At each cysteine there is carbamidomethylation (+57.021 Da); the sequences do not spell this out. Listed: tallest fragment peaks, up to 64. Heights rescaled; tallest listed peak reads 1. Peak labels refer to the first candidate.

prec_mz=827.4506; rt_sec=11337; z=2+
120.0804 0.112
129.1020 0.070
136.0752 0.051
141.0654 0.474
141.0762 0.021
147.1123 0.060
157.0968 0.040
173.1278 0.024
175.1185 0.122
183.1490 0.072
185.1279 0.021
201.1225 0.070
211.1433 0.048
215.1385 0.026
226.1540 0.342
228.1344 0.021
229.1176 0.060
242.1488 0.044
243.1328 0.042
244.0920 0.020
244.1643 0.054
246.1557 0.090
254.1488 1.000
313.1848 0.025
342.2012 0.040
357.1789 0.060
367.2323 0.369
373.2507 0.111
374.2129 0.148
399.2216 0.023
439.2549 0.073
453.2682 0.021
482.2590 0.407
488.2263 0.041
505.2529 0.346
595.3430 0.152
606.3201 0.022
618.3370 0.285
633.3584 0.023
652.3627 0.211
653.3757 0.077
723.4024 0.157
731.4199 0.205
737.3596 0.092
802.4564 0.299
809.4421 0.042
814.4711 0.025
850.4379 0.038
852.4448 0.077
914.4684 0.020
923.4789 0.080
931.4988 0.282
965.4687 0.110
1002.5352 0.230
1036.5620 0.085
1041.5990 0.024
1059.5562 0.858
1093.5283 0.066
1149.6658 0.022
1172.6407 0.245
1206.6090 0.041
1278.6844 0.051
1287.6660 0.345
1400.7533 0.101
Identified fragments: 175.12: y1+, 246.16: y2+, 374.21: y3+, 505.25: y4+, 618.34: y5+, 731.42: y6+, 802.46: y7+, 931.50: y8+, 1002.54: y9+, 1059.56: y10+, 1172.64: y11+, 1287.67: y12+, 1400.75: y13+, 141.07: b1+, 254.15: b2+, 367.23: b3+, 482.26: b4+, 595.34: b5+, 652.36: b6+, 723.40: b7+, 852.44: b8+, 923.48: b9+, 1036.56: b10+, 488.23: y4-NH3+, 914.47: y8-NH3+, 226.15: a2+, 185.13: int. AL, 201.12: int. LD-CO, 229.12: int. LD, 242.15: int. LGA, 342.20: int. ILD, 399.22: int. LDLG
Proposed peptides:
1) [Carbamyl]-PILDLGAEALIMQAR [firm]
Precursor error: -3.2 ppm
Backbone bonds with an ion: 14 of 14
From protein: Armadillo repeat-containing protein 6 (ARMC6, Q6NXE6)
Residues: 451-465
Order not shown by the fragments: none

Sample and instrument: The analysed material came from Homo sapiens. Protease used: trypsin. For these spectra the fragmentation method was HCD.